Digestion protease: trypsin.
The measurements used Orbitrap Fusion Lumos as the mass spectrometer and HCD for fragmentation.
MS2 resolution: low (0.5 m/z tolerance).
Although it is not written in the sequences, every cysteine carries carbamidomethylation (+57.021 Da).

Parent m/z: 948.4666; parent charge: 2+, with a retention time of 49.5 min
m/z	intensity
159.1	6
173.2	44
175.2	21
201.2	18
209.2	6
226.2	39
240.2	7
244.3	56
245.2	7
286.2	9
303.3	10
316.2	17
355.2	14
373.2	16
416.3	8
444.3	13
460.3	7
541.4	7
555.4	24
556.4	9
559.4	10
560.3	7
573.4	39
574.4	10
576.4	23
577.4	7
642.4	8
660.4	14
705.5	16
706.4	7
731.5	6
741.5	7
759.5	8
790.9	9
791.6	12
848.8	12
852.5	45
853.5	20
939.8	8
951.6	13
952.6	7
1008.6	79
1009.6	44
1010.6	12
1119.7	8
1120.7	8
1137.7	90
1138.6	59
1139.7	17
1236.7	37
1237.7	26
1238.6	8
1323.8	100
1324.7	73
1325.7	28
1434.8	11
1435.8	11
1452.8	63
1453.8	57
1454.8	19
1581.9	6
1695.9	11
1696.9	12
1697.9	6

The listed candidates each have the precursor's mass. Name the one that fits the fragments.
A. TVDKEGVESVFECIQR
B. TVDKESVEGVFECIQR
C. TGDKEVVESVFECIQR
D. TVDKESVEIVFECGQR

Which one? B, TVDKESVEGVFECIQR. Matched b and y ion counts: 17 for A, 21 for B, 9 for C and 16 for D.

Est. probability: 99%
Fragment annotation:
ion	m/z
y11	1323.8
y9	1137.7
y8	1008.6
y11 isotope	1324.7
y12	1452.8
y9 isotope	1138.6
y12 isotope	1453.8
y6	852.5
y8 isotope	1009.6
a2	173.2
b5	573.4
y10	1236.7
y10 isotope	1237.7
b5-H2O	555.4
y4	576.4
y1	175.2
y6 isotope	853.5
b2	201.2
b3	316.2
y5	705.5
b6	660.4
y7	951.6
b4	444.3
y14 isotope	1696.9
y14^2+	848.8
y14	1695.9
y12-NH3	1435.8
y12-H2O	1434.8
b5 isotope	574.4
y2	303.3
y4-NH3	559.4
y13^2+	790.9
y2-NH3	286.2
prec-H2O^2+	939.8
b7	759.5
y3	416.3
y9-NH3	1120.7
b6-H2O	642.4
y9-H2O	1119.7
y4 isotope	577.4
y7 isotope	952.6
y5 isotope	706.4
b7-H2O	741.5
a7	731.5